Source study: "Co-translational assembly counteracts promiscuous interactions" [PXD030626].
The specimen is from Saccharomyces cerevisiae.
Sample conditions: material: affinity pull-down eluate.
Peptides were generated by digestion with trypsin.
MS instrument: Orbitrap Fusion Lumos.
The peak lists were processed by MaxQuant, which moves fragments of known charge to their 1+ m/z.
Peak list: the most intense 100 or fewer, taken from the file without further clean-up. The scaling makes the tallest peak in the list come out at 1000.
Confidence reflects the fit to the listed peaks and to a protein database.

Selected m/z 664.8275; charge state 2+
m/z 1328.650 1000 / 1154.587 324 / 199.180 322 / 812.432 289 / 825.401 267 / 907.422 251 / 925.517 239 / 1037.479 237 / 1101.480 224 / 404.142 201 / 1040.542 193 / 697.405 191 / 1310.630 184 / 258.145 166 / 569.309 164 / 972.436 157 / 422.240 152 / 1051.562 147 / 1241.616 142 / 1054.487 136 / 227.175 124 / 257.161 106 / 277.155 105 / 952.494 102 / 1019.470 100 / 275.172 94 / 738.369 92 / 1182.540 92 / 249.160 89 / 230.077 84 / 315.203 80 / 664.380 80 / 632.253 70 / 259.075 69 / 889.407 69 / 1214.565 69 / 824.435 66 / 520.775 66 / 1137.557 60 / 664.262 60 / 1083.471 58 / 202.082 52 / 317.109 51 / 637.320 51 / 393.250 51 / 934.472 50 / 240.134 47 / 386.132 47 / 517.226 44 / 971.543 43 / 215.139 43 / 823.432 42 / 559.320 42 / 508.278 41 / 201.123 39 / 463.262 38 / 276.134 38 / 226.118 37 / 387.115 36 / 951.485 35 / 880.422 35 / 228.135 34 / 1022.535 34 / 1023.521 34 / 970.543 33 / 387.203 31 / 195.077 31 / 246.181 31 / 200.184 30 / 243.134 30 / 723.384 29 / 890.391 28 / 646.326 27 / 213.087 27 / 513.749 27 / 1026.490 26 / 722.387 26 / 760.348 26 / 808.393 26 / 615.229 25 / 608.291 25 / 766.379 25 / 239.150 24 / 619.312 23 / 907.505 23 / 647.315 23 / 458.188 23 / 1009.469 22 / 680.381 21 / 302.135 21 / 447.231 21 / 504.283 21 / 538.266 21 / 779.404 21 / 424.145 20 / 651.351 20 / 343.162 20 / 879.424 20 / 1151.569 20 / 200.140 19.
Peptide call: SSNDLDKFFQK, 0.99
Modified residues: none
Monoisotopic mass: 1327.6408 Da
Explained intensity: 53%
Backbone bonds with an ion: 10 of 10
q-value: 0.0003
Neutral mass: 1327.640 Da
Order not fixed by the main ion series: none
Identified fragments: y2-H2O 257.161, y2-NH3 258.145, y2 275.172, SND internal 317.109, NDL internal 343.162, b4-H2O 386.132, b4-NH3 387.115, b4 404.142, y3 422.240, NDLD internal 458.188, y7++ 463.262, LDKF internal 504.283, b5 517.226, y8++ 520.775, DKFF internal 538.266, y4 569.309, b6-NH3 615.229, b6 632.253, y5-NH3 680.381, y5 697.405, b7 760.348, y6 812.432, a8 879.424, b8-H2O 889.407, b8-NH3 890.391, b8 907.422, y7-H2O 907.505, y7 925.517, y8-H2O 1022.535, y8-NH3 1023.521, a9 1026.490, y8 1040.542, b9 1054.487, y9-NH3 1137.557, y9 1154.587, b10 1182.540, y10 1241.616, prec 1328.650